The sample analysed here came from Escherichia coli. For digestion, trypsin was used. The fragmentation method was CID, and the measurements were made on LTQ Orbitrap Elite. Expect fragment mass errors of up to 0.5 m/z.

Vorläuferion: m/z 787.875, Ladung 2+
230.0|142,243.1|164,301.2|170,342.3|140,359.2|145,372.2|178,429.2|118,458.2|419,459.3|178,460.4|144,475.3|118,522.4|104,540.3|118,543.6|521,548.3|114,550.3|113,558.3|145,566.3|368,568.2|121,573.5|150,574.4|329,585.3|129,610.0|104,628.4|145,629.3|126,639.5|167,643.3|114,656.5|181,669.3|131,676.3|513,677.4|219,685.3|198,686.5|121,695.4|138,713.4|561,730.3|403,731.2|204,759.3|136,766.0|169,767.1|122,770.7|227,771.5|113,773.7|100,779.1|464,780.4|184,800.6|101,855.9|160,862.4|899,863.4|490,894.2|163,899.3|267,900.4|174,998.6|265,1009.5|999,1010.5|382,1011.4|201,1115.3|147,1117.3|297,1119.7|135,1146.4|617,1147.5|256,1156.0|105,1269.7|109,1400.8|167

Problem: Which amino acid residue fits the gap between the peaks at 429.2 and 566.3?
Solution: The gap amounts to 137.1; the matching residue is histidine (H) at residue mass 137.1.

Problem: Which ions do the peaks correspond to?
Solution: 230.0 [b3], 301.2 [b4], 342.3 [y3-NH3], 359.2 [y3], 429.2 [b5], 548.3 [b6-H2O], 566.3 [b6], 573.5 [y5], 676.3 [y6], 677.4 [y6 13C], 713.4 [b7], 730.3 [y14++], 779.1 [precursor-H2O++], 862.4 [y8], 863.4 [y8 13C], 899.3 [b9], 900.4 [b9 13C], 1009.5 [y9], 1010.5 [y9 13C], 1115.3 [b11], 1146.4 [y10], 1147.5 [y10 13C]

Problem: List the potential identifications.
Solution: DGGAQHFADCITAIR (99%)

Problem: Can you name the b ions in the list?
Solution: b3, b4, b5, b6, b7, b9 and b11.

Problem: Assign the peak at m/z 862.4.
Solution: The peak at m/z 862.4 belongs to y8, i.e. the last 8 residues (ADCITAIR), charge 1+.